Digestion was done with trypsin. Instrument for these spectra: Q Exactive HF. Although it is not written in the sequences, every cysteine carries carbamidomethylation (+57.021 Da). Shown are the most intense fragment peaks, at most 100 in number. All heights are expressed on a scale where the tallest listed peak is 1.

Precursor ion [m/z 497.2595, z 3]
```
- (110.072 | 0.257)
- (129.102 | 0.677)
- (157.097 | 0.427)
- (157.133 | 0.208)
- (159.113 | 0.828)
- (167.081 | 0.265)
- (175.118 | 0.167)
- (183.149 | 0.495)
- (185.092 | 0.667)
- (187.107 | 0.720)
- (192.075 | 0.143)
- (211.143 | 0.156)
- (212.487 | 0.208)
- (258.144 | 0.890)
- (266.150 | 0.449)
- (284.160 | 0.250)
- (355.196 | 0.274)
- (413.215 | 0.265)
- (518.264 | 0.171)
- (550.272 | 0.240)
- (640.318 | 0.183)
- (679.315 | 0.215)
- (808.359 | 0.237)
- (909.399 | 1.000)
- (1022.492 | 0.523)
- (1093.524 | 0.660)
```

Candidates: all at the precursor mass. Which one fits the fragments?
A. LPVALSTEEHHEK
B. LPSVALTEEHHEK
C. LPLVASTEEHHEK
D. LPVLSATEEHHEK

Select B (LPSVALTEEHHEK).

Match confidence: confident, 99%
Ion assignments: 110.072 is Imm-H, 129.102 is y1-H2O, 157.097 is int PS-CO, 159.113 is int SV-CO, 167.081 is int PS-H2O, 183.149 is a2, 185.092 is int PS, 187.107 is int SV, 211.143 is b2, 258.144 is y2-H2O, 266.150 is int PSV-H2O, 284.160 is int PSV, 355.196 is int PSVA, 413.215 is y3, 550.272 is y4, 640.318 is y11^2+, 679.315 is y5, 808.359 is y6, 909.399 is y7, 1022.492 is y8, 1093.524 is y9